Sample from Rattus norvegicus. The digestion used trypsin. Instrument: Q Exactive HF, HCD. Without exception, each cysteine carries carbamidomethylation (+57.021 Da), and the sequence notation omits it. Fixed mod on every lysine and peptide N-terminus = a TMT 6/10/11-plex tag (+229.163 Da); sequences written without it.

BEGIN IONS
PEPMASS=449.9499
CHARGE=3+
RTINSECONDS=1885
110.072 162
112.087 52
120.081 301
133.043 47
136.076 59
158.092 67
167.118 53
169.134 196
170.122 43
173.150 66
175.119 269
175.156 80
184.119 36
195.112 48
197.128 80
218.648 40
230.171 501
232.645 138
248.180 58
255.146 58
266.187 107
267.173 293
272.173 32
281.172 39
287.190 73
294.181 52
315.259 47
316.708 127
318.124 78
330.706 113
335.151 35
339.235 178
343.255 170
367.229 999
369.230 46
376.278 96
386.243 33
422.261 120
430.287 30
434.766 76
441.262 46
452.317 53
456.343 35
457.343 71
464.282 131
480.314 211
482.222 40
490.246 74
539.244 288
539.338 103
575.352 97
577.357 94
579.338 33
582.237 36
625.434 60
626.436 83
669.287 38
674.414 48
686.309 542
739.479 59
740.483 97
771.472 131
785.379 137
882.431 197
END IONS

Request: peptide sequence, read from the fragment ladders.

Since the precursor at m/z 449.9499 has charge 3+, its neutral mass is 1346.828 Da.

Reading the y ions from the C-terminus, with water plus a proton (19.018) as the start:
y1 175.119: +156.101 = R
y ion 575.352: +400.233 = a gap, not read here
y ion 771.472: +196.120 = possibly P + V
Final y -> MH+: 576.36 = a gap, not read here

From a start of one proton (1.007), the b ions read from the N-terminal end:
b1 343.255: +342.248 = L/I with the terminal +229.16
b2 480.314: +137.059 = H
b4 674.414: +194.100 = possibly G + H, or P + P

The complement of y 771.472 lies 97.06 from b 480.314: P
The complement of y 771.472 lies 97.04 from b 674.414: P
The complement of y 575.352 lies 99.08 from b 674.414: V

The steps fix LHPPV[400.233 Da]R, where a mass stands for residues that they leave open. Mass does not tell L from I, so L stands for either.

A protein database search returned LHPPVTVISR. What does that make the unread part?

- TVIS: calculated 400.232, observed 400.233
Peptide mass: 1346.824 Da (calculated).

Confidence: firm
Assigned peaks: 175.12 y1 +R; 575.35 y5; 771.47 y7 +PV; 386.24 y7++; 434.77 y8++ +P; 343.26 b1 +L; 480.31 b2 +H; 674.41 b4 +PP; 158.09 y1-NH3; 315.26 a1; 452.32 a2; 110.07 Imm-H; 112.09 Imm-R-NH3; 230.17 whole tag